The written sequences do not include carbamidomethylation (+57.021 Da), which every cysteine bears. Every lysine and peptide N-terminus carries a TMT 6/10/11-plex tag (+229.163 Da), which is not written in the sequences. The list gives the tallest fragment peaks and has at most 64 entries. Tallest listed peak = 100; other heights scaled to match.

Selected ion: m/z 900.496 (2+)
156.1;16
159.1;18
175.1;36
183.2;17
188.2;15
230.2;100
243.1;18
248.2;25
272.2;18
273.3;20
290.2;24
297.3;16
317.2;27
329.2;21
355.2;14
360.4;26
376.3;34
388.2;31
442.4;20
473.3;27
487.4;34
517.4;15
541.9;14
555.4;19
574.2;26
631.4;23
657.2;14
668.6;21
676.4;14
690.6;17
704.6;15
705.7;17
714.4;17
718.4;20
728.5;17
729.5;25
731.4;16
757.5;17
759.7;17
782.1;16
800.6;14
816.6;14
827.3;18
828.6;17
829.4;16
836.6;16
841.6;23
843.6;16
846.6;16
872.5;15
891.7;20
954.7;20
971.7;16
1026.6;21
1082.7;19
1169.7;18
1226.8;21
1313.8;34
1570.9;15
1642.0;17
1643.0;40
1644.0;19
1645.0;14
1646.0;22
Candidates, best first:
1. SAVSGPLLQWLEDR (confidence 99%)
Formula: C78[13C]4H131N20[15N]O24 | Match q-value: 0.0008 | Protein's organism: Homo sapiens | Cleavage: one end was not made by the enzyme | Stretches of unproven order: W10-E12
Peak identities:
156.1;16 "none"
159.1;18 "imm. W"
175.1;36 "y1"
183.2;17 "none"
188.2;15 "none"
230.2;100 "none"
243.1;18 "none"
248.2;25 "none"
272.2;18 "y2-H2O"
273.3;20 "y2-NH3"
290.2;24 "y2"
297.3;16 "none"
317.2;27 "b1"
329.2;21 "none"
355.2;14 "none"
360.4;26 "a2"
376.3;34 "none"
388.2;31 "b2"
442.4;20 "none"
473.3;27 "none"
487.4;34 "b3"
517.4;15 "none"
541.9;14 "none"
555.4;19 "none"
574.2;26 "none"
631.4;23 "b5"
657.2;14 "none"
668.6;21 "none"
676.4;14 "none"
690.6;17 "none"
704.6;15 "none"
705.7;17 "none"
714.4;17 "none"
718.4;20 "y5"
728.5;17 "b6"
729.5;25 "none"
731.4;16 "none"
757.5;17 "none"
759.7;17 "none"
782.1;16 "none"
800.6;14 "none"
816.6;14 "none"
827.3;18 "none"
828.6;17 "none"
829.4;16 "none"
836.6;16 "none"
841.6;23 "b7"
843.6;16 "none"
846.6;16 "y6"
872.5;15 "none"
891.7;20 "prec-H2O²⁺"
954.7;20 "b8"
971.7;16 "none"
1026.6;21 "none"
1082.7;19 "b9"
1169.7;18 "y9"
1226.8;21 "y10"
1313.8;34 "y11"
1570.9;15 "none"
1642.0;17 "none"
1643.0;40 "none"
1644.0;19 "none"
1645.0;14 "none"
1646.0;22 "none"

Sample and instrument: The origin of the sample is Homo sapiens. The digestion used trypsin. The instrument in this experiment was Orbitrap Fusion; ions were fragmented by HCD. Low-resolution MS/MS; allow 0.5 m/z on fragment masses.